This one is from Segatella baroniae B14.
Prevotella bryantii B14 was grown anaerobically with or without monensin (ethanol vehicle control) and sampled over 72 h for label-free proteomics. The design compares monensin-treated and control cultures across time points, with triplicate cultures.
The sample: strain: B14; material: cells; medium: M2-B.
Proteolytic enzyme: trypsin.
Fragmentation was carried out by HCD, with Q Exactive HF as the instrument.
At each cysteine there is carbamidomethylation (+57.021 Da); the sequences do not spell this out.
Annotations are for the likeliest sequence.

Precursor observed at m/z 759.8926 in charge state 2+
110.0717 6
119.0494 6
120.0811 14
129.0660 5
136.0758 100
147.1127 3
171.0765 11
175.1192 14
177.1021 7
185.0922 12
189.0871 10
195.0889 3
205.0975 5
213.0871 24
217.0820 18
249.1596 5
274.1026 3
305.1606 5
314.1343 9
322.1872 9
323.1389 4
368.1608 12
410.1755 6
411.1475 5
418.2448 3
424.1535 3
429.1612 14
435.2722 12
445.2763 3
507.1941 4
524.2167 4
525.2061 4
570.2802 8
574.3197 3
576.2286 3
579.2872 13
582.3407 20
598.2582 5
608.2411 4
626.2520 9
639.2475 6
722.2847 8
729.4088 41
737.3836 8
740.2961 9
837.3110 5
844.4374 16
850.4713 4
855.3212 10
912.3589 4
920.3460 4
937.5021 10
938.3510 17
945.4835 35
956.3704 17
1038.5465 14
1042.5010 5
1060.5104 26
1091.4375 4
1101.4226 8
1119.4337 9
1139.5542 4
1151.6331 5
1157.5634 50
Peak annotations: 120.0811 = immonium F, 136.0758 = immonium Y, 147.1127 = y1, 177.1021 = a2, 205.0975 = b2, 368.1608 = b3, 445.2763 = y4, 574.3197 = y5, 737.3836 = y6, 850.4713 = y7, 937.5021 = y8, 1038.5465 = y9, 1151.6331 = y10
Call: GFYLTSLYEQAVK (firm)
Mods: none | Chemical formula: C72H107N15O21 | Bond coverage: 9 of 12 | From protein: Uncharacterized protein (PBR_0689, D8DYE9) | Position in protein: 28-40 | Taxon: Segatella baroniae | Stretches of unproven order: G1-F2, Q10-V12
Probable second peptide in the scan: TDGSAGHNDTYPDTDFFLFR (3+), giving 175.1192 = y1, 217.0820 = b2, 274.1026 = b3, 322.1872 = y2, 435.2722 = y3, 582.3407 = y4, 626.2520 = b7, 729.4088 = y5, 740.2961 = b8, 844.4374 = y6, 855.3212 = b9, 945.4835 = y7, 956.3704 = b10, 1060.5104 = y8, 1119.4337 = b11, 1157.5634 = y9